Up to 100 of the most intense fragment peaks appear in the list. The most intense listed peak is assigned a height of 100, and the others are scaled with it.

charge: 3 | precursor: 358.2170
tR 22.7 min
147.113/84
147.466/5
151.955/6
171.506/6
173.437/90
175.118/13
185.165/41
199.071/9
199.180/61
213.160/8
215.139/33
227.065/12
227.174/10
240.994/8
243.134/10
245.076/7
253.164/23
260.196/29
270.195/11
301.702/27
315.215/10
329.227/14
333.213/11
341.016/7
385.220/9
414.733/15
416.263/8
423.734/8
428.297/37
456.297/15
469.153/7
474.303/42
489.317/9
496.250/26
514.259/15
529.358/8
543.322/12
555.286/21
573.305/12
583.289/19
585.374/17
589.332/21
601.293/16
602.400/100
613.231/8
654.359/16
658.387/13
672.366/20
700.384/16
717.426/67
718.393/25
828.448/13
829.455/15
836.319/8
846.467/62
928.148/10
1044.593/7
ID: IIEDLRSVK, 99%
PTMs: none | Mass error: +0.3 ppm | Intensity explained: 50% | Backbone bonds with an ion: 6 of 8 | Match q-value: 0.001 | Protein match: GTPase Era (era, Q182C3) | Order not fixed by the main ion series: S7-V8
Labelled peaks:
y1	147.113
y3	333.213
y4	489.317
y5	602.400
y5++	301.702
y6	717.426
y7	846.467
y7++	423.734
b2	227.174
y5-NH3	585.374
y7-H2O	828.448
y7-NH3	829.455
y7-H2O++	414.733
a2	199.180
internal IE-CO	215.139
internal ED-H2O	227.065
internal IE	243.134
internal ED	245.076
internal LR	270.195
internal DLR	385.220
internal LRSV	456.297
internal EDLR	514.259

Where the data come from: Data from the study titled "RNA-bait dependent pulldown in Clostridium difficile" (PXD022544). The sample under study is from Clostridioides difficile 630. Conditions of this sample: strain: 630; material: cell lysate; extract: RNA-bait pull-down eluate (streptavidin beads). Digestion of the proteins employed trypsin. How were the spectra acquired? On Orbitrap Fusion, using HCD.